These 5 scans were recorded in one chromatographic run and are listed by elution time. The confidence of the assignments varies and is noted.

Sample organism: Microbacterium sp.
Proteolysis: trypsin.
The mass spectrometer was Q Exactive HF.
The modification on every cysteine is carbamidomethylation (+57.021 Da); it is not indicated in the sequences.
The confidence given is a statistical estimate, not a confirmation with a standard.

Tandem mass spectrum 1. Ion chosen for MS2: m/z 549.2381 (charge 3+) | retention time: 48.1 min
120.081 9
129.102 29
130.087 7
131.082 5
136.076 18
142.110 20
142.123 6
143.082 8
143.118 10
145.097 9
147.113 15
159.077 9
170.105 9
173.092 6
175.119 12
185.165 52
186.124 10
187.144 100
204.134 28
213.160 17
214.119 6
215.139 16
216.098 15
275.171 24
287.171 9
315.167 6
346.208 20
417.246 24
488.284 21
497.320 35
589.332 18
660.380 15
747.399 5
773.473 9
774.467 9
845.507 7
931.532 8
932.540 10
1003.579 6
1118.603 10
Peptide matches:
#1 GTGAADDAGDDADPELR 40%
Precursor neutral mass: 1644.692 Da
Fragment annotation: 417.246 = y3+, 216.098 = b3+, 175.119 = y1+, 159.077 = b2+, 315.167 = y5++, 131.082 = a2+

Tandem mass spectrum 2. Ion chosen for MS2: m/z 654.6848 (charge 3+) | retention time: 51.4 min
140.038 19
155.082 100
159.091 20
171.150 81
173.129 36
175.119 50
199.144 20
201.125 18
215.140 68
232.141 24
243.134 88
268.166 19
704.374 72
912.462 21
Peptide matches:
#1 VVPGLFAQTHAHPEFVGR 90%
Precursor error: +2.8 ppm | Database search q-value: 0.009 | Precursor neutral mass: 1961.033 Da | Stretches of unproven order: P3-H10, A11-H12, P13-V16
Fragment annotation: 155.082 = int(PG), 171.150 = a2+, 704.374 = y6+, 175.119 = y1+, 232.141 = y2+, 912.462 = y8+, 199.144 = b2+, 268.166 = int(PGL)

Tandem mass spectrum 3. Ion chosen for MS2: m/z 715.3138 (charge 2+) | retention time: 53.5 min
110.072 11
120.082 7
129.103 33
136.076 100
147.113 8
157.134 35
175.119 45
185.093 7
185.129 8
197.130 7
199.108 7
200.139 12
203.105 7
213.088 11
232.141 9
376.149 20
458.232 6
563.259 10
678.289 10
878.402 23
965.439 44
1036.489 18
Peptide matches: none found
Precursor neutral mass: 1428.613 Da

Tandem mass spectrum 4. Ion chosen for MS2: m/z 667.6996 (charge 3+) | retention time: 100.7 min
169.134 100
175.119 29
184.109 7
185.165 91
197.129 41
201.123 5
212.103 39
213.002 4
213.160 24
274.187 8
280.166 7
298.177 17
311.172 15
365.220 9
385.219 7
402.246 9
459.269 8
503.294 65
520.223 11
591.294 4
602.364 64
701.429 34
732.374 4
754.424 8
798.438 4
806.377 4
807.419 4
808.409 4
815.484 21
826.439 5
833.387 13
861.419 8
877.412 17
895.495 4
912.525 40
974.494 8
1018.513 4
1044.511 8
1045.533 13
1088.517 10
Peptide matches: no peptide assigned
Precursor neutral mass: 2000.077 Da

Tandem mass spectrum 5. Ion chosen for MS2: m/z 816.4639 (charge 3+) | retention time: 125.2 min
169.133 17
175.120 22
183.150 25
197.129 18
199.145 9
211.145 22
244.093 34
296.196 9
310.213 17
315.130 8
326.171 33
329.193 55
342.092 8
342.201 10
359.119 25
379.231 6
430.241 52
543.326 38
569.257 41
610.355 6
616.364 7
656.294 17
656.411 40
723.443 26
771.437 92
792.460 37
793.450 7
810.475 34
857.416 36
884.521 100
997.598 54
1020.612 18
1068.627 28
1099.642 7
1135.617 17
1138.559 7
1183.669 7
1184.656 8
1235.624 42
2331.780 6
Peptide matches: unknown
Precursor neutral mass: 2446.370 Da